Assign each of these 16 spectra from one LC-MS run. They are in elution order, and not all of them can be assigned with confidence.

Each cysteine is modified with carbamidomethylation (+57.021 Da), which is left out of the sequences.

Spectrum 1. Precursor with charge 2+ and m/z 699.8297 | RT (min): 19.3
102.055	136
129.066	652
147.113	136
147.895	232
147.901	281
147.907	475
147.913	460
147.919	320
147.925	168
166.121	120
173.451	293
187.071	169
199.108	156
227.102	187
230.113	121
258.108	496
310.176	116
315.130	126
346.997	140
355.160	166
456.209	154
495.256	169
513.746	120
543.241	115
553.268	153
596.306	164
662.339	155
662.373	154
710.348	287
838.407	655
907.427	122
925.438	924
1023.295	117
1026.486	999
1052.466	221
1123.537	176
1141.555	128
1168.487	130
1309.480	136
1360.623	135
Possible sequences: no reliable match

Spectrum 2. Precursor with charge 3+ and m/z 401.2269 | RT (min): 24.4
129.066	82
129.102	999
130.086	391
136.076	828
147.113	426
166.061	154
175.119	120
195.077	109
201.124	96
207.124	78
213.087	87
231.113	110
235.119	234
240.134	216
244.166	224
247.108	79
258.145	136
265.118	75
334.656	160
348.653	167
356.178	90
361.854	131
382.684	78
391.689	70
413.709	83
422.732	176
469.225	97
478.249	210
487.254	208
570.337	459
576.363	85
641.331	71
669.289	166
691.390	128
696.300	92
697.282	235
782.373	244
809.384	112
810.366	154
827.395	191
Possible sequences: unknown

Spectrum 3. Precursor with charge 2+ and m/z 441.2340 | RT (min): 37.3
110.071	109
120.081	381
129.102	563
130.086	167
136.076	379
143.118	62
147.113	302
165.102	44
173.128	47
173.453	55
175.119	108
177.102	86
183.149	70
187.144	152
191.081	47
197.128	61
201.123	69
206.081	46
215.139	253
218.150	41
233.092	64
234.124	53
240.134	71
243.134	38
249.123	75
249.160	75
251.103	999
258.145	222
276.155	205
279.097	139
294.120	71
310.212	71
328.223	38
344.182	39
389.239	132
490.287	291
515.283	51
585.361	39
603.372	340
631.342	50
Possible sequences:
* DYITIEK, 95%
Assigned peaks: 129.102 y1-H2O, 130.086 y1-NH3, 136.076 Y immonium, 147.113 y1, 187.144 IT-CO internal, 197.128 IT-H2O internal, 215.139 IT internal, 243.134 IE internal, 251.103 a2, 258.145 y2-H2O, 276.155 y2, 279.097 b2, 310.212 ITI-H2O internal, 328.223 ITI internal, 344.182 TIE internal, 389.239 y3, 490.287 y4, 585.361 y5-H2O, 603.372 y5

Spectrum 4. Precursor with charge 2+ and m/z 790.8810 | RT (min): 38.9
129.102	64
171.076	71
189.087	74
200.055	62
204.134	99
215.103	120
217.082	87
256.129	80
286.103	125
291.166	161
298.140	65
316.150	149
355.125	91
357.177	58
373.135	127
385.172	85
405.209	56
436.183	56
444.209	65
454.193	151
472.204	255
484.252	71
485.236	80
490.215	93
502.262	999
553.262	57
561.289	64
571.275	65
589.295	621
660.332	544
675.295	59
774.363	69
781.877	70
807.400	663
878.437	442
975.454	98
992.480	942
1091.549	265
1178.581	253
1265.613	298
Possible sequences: unassigned

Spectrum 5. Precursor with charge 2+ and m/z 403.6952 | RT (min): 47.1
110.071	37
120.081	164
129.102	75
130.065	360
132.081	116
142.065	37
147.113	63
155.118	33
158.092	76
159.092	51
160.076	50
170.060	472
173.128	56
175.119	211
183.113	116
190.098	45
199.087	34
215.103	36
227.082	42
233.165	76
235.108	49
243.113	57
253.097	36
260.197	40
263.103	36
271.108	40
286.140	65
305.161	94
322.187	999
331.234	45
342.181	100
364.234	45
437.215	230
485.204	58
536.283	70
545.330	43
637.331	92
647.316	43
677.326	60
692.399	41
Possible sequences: no reliable match

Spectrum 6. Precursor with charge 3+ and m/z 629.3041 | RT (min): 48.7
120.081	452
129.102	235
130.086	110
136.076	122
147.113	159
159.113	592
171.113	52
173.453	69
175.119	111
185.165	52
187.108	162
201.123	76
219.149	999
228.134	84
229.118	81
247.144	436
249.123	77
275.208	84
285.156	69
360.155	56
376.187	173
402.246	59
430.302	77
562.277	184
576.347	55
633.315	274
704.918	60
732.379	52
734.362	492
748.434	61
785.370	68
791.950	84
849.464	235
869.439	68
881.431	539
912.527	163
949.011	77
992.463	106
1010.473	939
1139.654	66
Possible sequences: unidentified

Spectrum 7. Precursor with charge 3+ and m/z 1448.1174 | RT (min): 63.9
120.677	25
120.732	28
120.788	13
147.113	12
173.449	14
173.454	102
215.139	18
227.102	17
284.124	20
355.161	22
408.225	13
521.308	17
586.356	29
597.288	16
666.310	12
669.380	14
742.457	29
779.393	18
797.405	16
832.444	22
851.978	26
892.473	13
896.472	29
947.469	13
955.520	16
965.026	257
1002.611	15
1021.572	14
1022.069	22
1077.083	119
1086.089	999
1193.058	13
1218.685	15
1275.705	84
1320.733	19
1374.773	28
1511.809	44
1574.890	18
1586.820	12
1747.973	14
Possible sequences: none found

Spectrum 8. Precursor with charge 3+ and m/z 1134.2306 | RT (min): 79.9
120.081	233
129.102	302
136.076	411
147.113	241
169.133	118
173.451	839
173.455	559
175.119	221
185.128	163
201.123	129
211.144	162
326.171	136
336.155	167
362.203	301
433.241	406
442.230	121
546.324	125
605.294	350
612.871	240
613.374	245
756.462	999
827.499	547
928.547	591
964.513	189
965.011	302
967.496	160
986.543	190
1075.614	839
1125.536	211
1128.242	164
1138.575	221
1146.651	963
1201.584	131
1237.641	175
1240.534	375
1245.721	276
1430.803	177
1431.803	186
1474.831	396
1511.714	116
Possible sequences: unassigned

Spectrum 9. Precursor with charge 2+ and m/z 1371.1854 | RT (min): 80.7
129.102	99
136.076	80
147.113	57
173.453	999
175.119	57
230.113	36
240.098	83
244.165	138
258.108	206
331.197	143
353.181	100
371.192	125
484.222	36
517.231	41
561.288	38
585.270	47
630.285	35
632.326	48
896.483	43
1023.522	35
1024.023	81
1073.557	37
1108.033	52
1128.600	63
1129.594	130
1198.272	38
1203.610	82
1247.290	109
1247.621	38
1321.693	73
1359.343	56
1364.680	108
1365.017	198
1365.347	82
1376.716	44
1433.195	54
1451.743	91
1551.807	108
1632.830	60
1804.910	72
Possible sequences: not identified

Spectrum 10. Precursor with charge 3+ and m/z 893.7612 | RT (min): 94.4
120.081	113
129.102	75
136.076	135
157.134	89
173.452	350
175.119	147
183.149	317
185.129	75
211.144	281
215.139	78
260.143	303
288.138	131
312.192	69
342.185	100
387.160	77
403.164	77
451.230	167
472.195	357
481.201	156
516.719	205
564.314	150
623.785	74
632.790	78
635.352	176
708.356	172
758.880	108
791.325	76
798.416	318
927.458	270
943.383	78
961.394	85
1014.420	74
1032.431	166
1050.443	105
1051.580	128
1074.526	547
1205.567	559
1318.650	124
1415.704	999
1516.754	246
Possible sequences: no reliable match

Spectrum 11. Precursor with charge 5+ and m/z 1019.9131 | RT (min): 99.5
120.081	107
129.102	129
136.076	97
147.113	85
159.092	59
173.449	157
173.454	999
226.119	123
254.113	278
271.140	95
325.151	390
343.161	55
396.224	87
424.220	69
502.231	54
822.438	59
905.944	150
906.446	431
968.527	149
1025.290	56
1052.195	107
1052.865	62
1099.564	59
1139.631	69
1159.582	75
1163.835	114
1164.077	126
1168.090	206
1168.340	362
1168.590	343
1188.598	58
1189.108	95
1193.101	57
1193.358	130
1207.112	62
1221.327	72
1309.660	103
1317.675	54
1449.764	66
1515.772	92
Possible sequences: no confident match

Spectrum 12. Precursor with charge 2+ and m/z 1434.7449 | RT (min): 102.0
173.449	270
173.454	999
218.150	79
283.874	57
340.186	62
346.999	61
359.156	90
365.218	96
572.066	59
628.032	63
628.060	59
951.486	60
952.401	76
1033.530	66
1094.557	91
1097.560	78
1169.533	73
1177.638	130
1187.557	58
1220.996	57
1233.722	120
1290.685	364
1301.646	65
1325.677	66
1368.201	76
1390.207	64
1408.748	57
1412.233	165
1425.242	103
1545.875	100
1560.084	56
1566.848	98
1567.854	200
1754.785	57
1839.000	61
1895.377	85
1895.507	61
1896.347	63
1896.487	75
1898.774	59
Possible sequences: no confident match

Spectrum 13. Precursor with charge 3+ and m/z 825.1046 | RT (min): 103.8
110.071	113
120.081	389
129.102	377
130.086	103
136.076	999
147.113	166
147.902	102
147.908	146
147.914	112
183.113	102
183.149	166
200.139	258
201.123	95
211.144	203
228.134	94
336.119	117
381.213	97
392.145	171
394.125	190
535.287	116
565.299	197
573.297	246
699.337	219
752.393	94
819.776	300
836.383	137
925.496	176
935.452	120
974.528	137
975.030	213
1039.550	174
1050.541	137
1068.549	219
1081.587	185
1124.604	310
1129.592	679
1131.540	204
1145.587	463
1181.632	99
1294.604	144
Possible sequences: unidentified

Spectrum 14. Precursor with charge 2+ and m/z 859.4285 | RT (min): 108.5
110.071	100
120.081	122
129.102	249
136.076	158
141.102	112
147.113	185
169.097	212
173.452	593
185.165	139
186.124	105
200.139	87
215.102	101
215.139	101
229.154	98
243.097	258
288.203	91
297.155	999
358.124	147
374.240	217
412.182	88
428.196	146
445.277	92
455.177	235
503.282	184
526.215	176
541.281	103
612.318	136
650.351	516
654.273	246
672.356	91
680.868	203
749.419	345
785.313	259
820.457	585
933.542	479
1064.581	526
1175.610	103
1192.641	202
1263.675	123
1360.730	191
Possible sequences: no peptide assigned

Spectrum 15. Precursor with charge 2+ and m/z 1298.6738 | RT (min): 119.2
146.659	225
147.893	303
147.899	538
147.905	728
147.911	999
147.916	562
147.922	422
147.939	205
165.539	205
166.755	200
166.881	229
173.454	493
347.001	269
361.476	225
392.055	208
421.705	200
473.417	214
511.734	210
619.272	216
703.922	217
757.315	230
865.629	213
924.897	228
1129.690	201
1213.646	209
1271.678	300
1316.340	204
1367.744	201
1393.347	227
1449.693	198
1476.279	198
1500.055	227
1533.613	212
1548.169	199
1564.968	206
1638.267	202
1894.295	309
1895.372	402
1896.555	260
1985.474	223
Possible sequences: unidentified

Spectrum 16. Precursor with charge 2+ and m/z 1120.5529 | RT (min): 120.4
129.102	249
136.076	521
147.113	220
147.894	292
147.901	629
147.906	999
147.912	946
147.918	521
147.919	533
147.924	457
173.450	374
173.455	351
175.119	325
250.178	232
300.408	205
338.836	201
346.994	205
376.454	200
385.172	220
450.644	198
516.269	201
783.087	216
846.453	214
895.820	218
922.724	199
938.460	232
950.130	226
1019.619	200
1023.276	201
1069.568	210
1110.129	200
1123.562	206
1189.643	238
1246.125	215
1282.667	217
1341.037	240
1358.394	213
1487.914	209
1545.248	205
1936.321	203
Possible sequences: not identified

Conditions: The study covers Sulfurospirillum multivorans and Sulfurospirillum cavolei NBRC 109482. Experimental condition: material: cells; extract: crude extract, short SDS gel cleanup. Protease used: trypsin. Note that the data were acquired on Orbitrap Fusion with HCD fragmentation.